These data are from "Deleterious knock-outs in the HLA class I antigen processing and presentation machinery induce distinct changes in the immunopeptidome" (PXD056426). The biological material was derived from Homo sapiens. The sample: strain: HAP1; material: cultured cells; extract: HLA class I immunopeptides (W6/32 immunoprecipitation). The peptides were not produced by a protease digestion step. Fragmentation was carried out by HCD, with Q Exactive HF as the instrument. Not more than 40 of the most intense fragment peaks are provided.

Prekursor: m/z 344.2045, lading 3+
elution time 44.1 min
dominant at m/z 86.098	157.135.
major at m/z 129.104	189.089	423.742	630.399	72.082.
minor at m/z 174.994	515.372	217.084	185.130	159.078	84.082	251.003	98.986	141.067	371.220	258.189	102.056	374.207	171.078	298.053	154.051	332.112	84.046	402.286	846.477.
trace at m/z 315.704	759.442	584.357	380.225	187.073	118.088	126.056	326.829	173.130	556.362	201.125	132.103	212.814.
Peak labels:
  86.098 L/I immonium
  157.135 a2
  189.089 SE-CO internal
  423.742 y7^2
  630.399 y5
  72.082 V immonium
  515.372 y4
  217.084 SE internal
  185.130 b2
  84.082 K-NH3 immonium
  371.220 y6-H2O^2
  258.189 y4^2
  102.056 E immonium
  332.112 SED internal
  84.046 E-H2O immonium
  402.286 y3
  846.477 y7
  315.704 y5^2
  759.442 y6
  380.225 y6^2
  118.088 y1
  173.130 LS-CO internal
  201.125 LS internal
First choice: ALSEDIRKV
Confidence: 99%
Chemical formula: C44H79N13O15
Theoretical neutral mass: 1029.5819 Da
Cleavages seen: 6 of 8
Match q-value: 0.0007
Protein match: Rootletin (CROCC, Q5TZA2)
Position in protein: 252-260
Taxon: Homo sapiens